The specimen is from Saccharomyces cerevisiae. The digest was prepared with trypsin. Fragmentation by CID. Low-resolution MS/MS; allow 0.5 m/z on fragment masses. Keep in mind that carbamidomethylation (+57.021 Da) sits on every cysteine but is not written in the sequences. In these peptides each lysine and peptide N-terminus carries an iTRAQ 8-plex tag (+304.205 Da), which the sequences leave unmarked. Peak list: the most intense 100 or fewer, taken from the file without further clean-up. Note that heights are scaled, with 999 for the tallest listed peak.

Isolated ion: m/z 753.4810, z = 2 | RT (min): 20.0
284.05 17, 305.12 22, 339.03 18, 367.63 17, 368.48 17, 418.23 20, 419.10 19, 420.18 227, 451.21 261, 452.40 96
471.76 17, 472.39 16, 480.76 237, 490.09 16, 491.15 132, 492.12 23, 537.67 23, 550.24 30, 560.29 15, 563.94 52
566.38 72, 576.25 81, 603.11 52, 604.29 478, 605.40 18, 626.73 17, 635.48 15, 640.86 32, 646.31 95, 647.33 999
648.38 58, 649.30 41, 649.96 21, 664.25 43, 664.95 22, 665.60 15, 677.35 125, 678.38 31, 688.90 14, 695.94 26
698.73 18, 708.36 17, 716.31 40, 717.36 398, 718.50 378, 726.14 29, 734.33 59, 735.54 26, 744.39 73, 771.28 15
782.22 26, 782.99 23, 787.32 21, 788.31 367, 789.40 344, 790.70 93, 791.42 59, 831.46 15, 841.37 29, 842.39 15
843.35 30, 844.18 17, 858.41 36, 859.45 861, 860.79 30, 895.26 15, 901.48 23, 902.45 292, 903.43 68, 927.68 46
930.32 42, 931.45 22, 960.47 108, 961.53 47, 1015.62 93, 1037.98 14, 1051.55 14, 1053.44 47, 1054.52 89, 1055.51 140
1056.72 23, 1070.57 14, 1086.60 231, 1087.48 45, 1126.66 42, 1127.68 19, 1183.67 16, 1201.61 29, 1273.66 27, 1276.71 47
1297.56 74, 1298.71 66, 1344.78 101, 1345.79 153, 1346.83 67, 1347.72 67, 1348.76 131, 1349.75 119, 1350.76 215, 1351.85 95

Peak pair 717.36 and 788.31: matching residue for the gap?
Observed difference: 70.95. Matching residue: alanine (A). Residue mass: 71.04.

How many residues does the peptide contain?
Residues: 9.

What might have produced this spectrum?
DAIIAAPVK 0.99

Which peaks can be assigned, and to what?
{"420.18": "b1", "451.21": "y1", "452.40": "y1 13C", "491.15": "b2", "492.12": "b2 13C", "550.24": "y2", "576.25": "a3", "604.29": "b3", "605.40": "b3 13C", "647.33": "y3", "648.38": "y3 13C", "717.36": "b4", "744.39": "p-H2O++", "788.31": "b5", "789.40": "y5", "841.37": "b6-H2O", "842.39": "b6-H2O 13C", "859.45": "b6", "902.45": "y6", "903.43": "y6 13C", "1015.62": "y7", "1055.51": "b8", "1086.60": "y8", "1087.48": "y8 13C"}

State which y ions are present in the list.
y1, y2, y3, y5, y6, y7 and y8.

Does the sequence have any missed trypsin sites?
Missed sites: 0.

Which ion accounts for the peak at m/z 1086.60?
The ion y8 gives the peak at m/z 1086.60; it corresponds to the last 8 residues (AIIAAPVK), charge 1+.

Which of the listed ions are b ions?
b1, b2, b3, b4, b5, b6 and b8.